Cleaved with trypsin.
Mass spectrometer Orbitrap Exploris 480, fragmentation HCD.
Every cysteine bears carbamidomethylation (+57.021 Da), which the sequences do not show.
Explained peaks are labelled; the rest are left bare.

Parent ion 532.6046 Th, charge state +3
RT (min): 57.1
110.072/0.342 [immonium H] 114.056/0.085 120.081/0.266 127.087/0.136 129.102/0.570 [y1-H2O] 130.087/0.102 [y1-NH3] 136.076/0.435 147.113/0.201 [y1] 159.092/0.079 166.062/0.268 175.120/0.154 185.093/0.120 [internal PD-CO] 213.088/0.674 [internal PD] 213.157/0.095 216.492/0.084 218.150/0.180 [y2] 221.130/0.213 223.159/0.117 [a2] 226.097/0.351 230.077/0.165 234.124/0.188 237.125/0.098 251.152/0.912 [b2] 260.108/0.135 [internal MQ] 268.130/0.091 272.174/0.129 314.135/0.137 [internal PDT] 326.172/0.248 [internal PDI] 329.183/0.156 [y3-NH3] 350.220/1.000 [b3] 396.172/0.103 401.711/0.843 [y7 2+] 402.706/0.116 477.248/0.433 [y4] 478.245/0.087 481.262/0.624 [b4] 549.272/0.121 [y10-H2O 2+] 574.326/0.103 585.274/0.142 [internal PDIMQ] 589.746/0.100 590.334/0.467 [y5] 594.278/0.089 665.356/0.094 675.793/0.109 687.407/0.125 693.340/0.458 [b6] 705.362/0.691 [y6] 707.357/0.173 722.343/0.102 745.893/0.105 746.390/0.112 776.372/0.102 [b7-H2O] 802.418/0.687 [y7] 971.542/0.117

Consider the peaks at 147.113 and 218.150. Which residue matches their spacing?
The two peaks differ by 71.037; this matches alanine (A), residue mass 71.037.

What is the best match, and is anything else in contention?
1. IHVMPDTPDIMQAK 99%

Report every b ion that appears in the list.
b2, b3, b4 and b6.

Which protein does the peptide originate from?
Nebulin isoform X1 (NEB, A0ABM5F1Q5, Pogona vitticeps), residues 2244 to 2257.

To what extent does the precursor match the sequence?
The error is +4.5 ppm relative to the theoretical m/z of 532.6022.

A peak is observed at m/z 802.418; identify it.
The signal at m/z 802.418 is annotated y7: the last 7 residues (PDIMQAK), charge 1+.